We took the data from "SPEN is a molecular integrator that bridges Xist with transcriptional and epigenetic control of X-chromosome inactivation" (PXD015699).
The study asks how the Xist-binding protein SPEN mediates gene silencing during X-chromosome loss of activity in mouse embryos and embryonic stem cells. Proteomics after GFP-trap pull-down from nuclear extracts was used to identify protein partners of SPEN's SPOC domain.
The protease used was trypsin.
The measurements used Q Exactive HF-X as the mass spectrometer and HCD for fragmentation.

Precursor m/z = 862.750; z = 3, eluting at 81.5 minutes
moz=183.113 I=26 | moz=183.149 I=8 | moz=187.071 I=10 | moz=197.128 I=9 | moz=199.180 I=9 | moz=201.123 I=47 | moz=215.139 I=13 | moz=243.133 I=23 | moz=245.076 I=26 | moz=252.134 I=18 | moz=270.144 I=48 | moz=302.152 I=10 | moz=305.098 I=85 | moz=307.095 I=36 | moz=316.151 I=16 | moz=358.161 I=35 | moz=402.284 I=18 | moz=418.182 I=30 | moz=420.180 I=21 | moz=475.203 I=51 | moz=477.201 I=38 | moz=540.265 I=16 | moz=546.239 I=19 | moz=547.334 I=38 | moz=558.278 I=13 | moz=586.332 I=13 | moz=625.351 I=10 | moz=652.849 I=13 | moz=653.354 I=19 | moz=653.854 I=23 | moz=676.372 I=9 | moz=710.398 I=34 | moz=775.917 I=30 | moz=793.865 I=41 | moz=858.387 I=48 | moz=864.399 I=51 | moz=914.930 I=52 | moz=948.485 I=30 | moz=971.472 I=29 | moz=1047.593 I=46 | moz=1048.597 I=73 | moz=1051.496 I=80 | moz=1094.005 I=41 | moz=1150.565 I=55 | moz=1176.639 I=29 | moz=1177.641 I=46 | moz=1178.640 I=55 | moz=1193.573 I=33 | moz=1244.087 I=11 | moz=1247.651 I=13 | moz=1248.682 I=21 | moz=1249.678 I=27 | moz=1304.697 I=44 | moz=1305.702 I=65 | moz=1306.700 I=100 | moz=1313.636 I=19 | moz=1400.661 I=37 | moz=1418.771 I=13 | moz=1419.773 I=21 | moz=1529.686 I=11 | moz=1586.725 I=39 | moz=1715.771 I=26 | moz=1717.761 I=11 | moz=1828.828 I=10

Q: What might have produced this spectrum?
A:
1. VTSLDELLEGESYVCASNEPFRK, 0.99

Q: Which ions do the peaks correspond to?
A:
183.113,b2-H2O
201.123,b2
270.144,b3-H2O
316.151,int SLD
358.161,int LDE
547.334,y4
676.372,y5
793.865,y14(2+)
858.387,y15(2+)
914.930,y16(2+)
948.485,y8
971.472,y17(2+)
1051.496,y9
1150.565,y10
1193.573,y21(2+)
1244.087,y22(2+)
1313.636,y11
1400.661,y12
1586.725,y14
1715.771,y15

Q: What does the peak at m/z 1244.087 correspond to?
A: Ion: y22(2+). m/z: 1244.087. Corresponds to the last 22 residues (TSLDELLEGESYVCASNEPFRK), charge 2+.

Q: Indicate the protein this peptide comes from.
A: Serine/threonine-protein kinase DCLK2 (Dclk2, Q6PGN3), residues 132 to 154.